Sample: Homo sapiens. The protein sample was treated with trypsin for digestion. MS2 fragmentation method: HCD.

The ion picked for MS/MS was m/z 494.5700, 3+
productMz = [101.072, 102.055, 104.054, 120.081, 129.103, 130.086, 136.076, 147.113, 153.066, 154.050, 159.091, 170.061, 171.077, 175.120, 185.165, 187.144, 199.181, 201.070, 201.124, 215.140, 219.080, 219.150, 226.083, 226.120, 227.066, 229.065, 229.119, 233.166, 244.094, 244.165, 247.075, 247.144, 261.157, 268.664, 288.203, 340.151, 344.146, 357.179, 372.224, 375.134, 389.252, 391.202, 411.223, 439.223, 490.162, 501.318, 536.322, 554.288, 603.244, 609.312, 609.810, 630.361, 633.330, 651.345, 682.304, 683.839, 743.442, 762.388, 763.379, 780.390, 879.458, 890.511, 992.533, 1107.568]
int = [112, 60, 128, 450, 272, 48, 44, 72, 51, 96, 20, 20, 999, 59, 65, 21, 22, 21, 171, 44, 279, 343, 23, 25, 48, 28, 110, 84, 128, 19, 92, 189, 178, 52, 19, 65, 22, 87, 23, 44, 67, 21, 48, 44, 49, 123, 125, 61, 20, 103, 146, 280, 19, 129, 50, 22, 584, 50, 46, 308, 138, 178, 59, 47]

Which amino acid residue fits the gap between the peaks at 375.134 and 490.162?
They sit 115.028 apart, and that matches aspartate (D) (residue mass 115.027).

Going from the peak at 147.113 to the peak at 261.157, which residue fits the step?
The interval measures 114.044 and matches asparagine (N), residue mass 114.043.

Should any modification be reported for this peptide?
Yes. On the peptide: deamidation on N1.

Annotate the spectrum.
y1 +K at 147.113, y2 +N at 261.157, y3 +K at 389.252, y4 +F at 536.322, y4²⁺ at 268.664, y5 +D at 651.345, y6 +E at 780.390, y7 +V at 879.458, y9 +DL at 1107.568, y9²⁺ at 554.288, y11²⁺ +MQ at 683.839, b2 +N(deam)M at 247.075, b3 +Q at 375.134, b4 +D at 490.162, b5 +L at 603.244, y1-H2O at 129.103, y1-NH3 at 130.086, y3-NH3 at 372.224, y5-H2O at 633.330, y10-H2O²⁺ at 609.312, y10-NH3²⁺ at 609.810, b2-H2O at 229.065, a2 at 219.080, internal VED at 344.146, internal QDL at 357.179, imm. Q at 101.072, imm. E at 102.055, imm. M at 104.054, imm. F at 120.081

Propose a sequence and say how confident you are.
N(deam)MQDLVEDFKNK
Confidence in the match: 0.99

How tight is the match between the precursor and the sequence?
Calculated m/z 494.5695 implies an error of +0.9 ppm.

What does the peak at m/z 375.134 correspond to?
The peak at m/z 375.134 belongs to b3, i.e. the first 3 residues (NMQ), charge 1+.

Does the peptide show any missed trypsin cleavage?
1: after K10.